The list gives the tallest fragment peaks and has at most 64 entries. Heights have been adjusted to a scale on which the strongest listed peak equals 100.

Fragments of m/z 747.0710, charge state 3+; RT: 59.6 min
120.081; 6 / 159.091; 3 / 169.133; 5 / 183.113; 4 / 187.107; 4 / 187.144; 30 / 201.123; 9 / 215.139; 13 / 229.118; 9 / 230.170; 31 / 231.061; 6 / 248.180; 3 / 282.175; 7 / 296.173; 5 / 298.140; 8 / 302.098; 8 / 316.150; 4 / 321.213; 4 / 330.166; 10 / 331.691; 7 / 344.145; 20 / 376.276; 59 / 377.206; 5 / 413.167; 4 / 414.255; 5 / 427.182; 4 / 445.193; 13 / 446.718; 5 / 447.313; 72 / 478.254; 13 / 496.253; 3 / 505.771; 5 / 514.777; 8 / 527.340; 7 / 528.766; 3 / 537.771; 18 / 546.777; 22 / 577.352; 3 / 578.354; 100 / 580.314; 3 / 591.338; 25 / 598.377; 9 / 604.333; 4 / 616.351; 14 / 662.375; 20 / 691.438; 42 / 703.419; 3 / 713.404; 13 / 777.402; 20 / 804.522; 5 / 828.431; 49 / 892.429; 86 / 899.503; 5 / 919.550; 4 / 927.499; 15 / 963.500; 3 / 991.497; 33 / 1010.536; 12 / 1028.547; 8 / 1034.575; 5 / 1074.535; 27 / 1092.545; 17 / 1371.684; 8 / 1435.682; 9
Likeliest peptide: [TMT6plex]-M[Oxidation]TLADDVTLDDLIMAK[TMT6plex] (99%)
Modifications: a TMT 6/10/11-plex tag on the N-terminus, oxidation on M1 and a TMT 6/10/11-plex tag on K16
Chemical formula: C91[13C]8H169N19[15N]2O32S2
Calculated mass: 2238.1893 Da
Mass error: +0.8 ppm
Intensity explained: 84%
Protein match: 26S proteasome regulatory subunit 4 (Psmc1, P62193)
Position in protein: 372-387
Species: Rattus norvegicus
Marked peaks:
mz,ion
183.11,int. VT-H2O
187.14,int. TL-CO
201.12,int. VT
215.14,int. TL
229.12,int. LD
230.17,cleaved tag
231.06,int. DD
298.14,int. DVT-H2O
302.10,int. ADD
316.15,int. DVT
330.17,int. TLD
344.15,int. LDD
376.28,y1
377.21,b1
414.26,b2-CH4SO
445.19,int. TLDD
447.31,y2
478.25,b2
527.34,b3-CH4SO
578.35,y3
591.34,b3
598.38,b4-CH4SO
662.38,b4
691.44,y4
713.40,b5-CH4SO
777.40,b5
804.52,y5
828.43,b6-CH4SO
892.43,b6
919.55,y6
927.50,b7-CH4SO
963.50,a7
991.50,b7
1028.55,b8-CH4SO
1034.58,y7
1074.54,b8-H2O
1092.55,b8
1371.68,b11-CH4SO
1435.68,b11

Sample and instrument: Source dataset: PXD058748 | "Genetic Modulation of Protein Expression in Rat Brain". The origin of the sample is Rattus norvegicus. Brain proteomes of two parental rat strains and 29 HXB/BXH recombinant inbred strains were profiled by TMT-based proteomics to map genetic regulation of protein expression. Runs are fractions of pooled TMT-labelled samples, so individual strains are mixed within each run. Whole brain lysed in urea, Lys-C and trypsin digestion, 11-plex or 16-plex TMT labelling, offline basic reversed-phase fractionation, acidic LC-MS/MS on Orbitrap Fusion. Proteolysis: trypsin. The mass spectrometer used was Orbitrap Fusion, with HCD as the fragmentation method.